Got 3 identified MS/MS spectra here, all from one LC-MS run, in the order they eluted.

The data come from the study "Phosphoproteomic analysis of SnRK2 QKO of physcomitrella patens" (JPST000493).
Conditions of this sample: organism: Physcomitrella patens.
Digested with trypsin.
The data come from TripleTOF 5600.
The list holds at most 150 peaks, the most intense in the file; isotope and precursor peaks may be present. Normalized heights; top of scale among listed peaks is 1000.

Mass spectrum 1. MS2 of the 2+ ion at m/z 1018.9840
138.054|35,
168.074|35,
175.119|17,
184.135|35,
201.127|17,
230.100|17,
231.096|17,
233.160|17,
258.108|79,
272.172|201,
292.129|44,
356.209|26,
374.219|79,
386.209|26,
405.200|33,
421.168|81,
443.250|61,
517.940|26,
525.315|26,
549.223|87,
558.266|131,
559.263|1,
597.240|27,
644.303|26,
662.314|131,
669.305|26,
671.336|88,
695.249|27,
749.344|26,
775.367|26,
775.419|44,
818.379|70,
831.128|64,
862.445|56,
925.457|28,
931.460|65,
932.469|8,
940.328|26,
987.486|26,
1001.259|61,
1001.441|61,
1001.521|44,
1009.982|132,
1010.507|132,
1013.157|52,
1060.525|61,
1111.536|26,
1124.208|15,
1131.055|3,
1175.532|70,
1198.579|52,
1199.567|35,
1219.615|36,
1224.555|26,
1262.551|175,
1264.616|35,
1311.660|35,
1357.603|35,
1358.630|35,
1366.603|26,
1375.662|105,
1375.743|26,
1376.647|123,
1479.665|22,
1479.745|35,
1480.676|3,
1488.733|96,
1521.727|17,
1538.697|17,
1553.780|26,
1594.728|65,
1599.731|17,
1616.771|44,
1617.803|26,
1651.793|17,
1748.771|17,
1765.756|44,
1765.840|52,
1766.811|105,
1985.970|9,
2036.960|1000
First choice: DAAYQIISDELM[+15.9949]LDGNPR (prob. 99%)
PTMs: oxidation on M12; Chemical formula: C86H137N23O32S; Monoisotopic mass: 2035.9521 Da; Cleavages seen: 15 of 17; Stretches of unproven order: D1-A3
Fragment matches:
ion	m/z
y1	175.12
b3	258.11
y2	272.17
y3	386.21
b4	421.17
b5	549.22
y5	558.27
b6-H2O	644.30
b6	662.31
y6	671.34
y7	818.38
b8	862.45
y8	931.46
y8 M+1	932.47
parent-H2O 2+	1009.98
y9	1060.53
y10-CH4SO	1111.54
y10	1175.53
y11	1262.55
y12-NH3	1358.63
b12	1366.60
y12	1375.66
y13	1488.73
b14	1594.73
y14	1616.77
b16-NH3	1748.77
b16	1765.76
parent	2036.96

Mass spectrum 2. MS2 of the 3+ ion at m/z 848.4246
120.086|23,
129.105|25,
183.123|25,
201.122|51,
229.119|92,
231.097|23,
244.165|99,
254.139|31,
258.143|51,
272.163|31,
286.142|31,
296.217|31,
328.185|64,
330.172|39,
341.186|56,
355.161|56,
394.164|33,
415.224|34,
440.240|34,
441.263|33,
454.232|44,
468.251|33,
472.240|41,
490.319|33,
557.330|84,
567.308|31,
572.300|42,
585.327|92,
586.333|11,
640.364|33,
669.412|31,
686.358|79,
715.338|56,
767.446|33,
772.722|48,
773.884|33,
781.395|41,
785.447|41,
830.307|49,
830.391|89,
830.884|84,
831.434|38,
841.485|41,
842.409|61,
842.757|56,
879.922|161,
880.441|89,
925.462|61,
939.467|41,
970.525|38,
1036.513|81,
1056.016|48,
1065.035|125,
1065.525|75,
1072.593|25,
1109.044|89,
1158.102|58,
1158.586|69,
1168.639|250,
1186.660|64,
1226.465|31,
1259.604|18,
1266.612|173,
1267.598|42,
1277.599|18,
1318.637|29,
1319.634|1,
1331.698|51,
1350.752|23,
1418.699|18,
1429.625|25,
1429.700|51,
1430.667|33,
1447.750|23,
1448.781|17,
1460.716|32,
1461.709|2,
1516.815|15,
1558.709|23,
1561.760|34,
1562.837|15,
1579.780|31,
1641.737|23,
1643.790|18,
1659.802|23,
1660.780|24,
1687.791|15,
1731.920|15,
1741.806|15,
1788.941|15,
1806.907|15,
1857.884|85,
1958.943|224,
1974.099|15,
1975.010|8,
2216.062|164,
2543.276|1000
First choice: LDVSGLTVVTEYPTETATRVS[+79.9663]PK (prob. 85%) / LDVSGLTVVTEYPTETAT[+79.9663]RVSPK (prob. 10%)
PTMs: phosphorylation on S21; Chemical formula: C108H180N27O41P; Monoisotopic mass: 2542.2568 Da; Cleavages seen: 13 of 22; Stretches of unproven order: L1-D2, P13-E15, T16-S21, P22-K23
Fragment matches (top candidate):
ion	m/z
a2	201.12
b2	229.12
internal TE	231.10
y2	244.17
internal GLT	272.16
b3	328.19
internal TEY	394.16
b4	415.22
b5-H2O	454.23
b5	472.24
a6	557.33
b6-H2O	567.31
b6	585.33
b6 M+1	586.33
y6-H3PO4	669.41
b7	686.36
y12 2+	715.34
y14-H3PO4 2+	781.40
b8	785.45
y14 2+	830.39
y8-H3PO4	841.49
parent-H2O 3+	842.41
parent-NH3 3+	842.76
y15 2+	879.92
y8	939.47
y9-H3PO4	970.53
y18 2+	1036.51
y19-H2O 2+	1056.02
y19 2+	1065.04
y21 2+	1158.10
y11-H3PO4	1168.64
y11	1266.61
y12-H3PO4	1331.70
y12	1429.70
y13-H3PO4	1460.72
y13-H3PO4 M+1	1461.71
y13	1558.71
y14-H3PO4	1561.76
y14-H2O	1641.74
y15-NH3	1741.81
y16	1857.88
y17	1958.94
y20	2216.06
parent	2543.28

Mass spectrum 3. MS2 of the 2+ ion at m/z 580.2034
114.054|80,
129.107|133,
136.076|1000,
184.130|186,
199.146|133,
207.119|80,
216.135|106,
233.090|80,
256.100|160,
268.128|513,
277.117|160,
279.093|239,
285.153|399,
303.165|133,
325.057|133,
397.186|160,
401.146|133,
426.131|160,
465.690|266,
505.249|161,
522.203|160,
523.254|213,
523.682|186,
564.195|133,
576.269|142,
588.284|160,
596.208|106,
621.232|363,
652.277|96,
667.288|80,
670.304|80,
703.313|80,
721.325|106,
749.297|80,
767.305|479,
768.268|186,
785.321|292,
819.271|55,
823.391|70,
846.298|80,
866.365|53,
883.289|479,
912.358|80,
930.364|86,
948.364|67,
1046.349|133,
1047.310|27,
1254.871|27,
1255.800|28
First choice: [+42.0106]-AYDM[+15.9949]GYSS[+79.9663]K (prob. 90%) / [+42.0106]-AYDM[+15.9949]GYS[+79.9663]SK (prob. 10%)
PTMs: acetylation on the N-terminus, oxidation on M4 and phosphorylation on S8; Chemical formula: C46H67N10O21PS; Monoisotopic mass: 1158.3941 Da; Cleavages seen: 7 of 8; Stretches of unproven order: S8-K9
Fragment matches (top candidate):
ion	m/z
b1	114.05
imm. Y	136.08
y2-H3PO4	216.14
b2	277.12
y3-H3PO4	303.17
y3	401.15
internal YDM[+15.9949]	426.13
y5-H3PO4	523.25
y8 2+	523.68
b5	596.21
y5	621.23
y6	768.27
y7-H3PO4	785.32
b7	846.30
y7	883.29
y8-H3PO4	948.36
y8	1046.35